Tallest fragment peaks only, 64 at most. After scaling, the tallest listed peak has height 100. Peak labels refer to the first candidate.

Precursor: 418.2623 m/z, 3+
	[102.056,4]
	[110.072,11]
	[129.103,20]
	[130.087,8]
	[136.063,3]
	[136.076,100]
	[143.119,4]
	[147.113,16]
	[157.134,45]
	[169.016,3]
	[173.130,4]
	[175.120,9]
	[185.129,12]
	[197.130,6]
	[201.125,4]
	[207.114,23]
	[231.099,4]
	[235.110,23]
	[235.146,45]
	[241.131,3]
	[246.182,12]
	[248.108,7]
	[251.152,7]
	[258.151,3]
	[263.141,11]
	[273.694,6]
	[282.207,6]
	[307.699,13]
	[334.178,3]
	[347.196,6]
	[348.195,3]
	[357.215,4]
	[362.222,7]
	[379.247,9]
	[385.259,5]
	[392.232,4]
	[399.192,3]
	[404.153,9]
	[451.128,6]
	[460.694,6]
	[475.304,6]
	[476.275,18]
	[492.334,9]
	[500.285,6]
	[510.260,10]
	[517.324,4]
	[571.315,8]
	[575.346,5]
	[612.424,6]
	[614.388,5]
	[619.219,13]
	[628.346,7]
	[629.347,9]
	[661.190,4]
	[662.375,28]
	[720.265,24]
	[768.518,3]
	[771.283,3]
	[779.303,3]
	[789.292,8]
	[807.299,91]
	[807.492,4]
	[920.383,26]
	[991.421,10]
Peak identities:
y1 147.11
y2 246.18
y4 476.28
y5 575.35
y6 662.38
b3 379.25
b4 492.33
y1-H2O 129.10
y1-NH3 130.09
y3-H2O 357.22
b3-NH3 362.22
b4-NH3 475.30
imm. E 102.06
imm. H 110.07
Best candidate: KLHLVSVTEVK
Confidence: confident
Formula: C57H101N15O16
Calculated monoisotopic mass: 1251.7551 Da
Mass error: +8.0 ppm
Backbone bonds with an ion: 7 of 10
From protein: Crp/Fnr family transcriptional regulator (C3Y92_13465, A0A4P6HN54)
Order not shown by the fragments: K1-H3, T8-E9

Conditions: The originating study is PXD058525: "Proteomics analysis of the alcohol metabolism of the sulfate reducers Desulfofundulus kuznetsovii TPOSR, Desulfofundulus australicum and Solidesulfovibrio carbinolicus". Conditions of this sample: material: cells; genotype: wild type; treatment: electron donor: methanol; dose: 20 mM; medium: sulfate basal medium with cobalt and vitamin B12; time: mid-exponential phase. Peptides were produced with trypsin as the protease. Tandem mass spectra were obtained on Orbitrap Exploris 480 by means of HCD fragmentation.